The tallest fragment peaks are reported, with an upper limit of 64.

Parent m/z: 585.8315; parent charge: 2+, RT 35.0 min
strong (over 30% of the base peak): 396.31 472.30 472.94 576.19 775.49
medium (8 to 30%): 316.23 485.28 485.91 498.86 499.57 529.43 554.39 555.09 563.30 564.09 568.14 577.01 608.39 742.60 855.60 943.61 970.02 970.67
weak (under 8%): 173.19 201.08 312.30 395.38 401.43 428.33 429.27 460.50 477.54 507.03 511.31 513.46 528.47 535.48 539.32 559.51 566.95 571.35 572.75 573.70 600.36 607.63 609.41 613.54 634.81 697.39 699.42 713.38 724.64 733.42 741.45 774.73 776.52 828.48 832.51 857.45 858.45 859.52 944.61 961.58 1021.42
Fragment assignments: y3+ at 396.31, y4+ at 511.31, y5+ at 608.39, y6+ at 742.60, y7+ at 855.60, y7++ at 428.33, y8+ at 970.67, y8++ at 485.91, b2+ at 201.08, b3+ at 316.23, b4+ at 429.27, b5+ at 563.30, b7+ at 775.49, b8+ at 961.58, b8-H2O+ at 943.61, b8-H2O++ at 472.30, a2+ at 173.19, y5+ 13C at 609.41, b7+ 13C at 776.52
ID: TVDLK(+6)PDWGK(+6)
Est. probability: 99%
Lower-ranked matches: none
Elemental formula: C41[13C]12H83N13O16
Calculated monoisotopic mass: 1169.6483 Da
Mass error: +0.1 ppm
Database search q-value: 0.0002
Species: Mus musculus

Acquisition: The sample analysed here came from Mus musculus. Experimental condition: strain: TtT/GF; material: cultured cells; silac mix: vehicle (light) and SB431542 TGFβ receptor I inhibitor (heavy); fraction: fraction 8. The peptides come from proteins digested with trypsin. Instrument for these spectra: LTQ Orbitrap. Fragment tolerance: 0.5 m/z.